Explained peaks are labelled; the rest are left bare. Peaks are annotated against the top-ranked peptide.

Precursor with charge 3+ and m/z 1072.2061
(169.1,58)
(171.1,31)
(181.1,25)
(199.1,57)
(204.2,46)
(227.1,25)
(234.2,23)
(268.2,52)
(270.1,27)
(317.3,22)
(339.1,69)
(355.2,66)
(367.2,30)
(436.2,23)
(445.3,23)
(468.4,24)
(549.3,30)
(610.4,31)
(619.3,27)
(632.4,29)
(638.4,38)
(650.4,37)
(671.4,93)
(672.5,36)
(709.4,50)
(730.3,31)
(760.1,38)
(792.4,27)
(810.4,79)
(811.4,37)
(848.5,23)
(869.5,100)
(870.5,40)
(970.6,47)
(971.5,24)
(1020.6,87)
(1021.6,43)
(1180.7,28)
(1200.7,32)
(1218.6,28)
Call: none found

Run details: The sample was obtained from Mus musculus. Acquisition instrument: Orbitrap Fusion Lumos. Fragment tolerance: 0.5 m/z.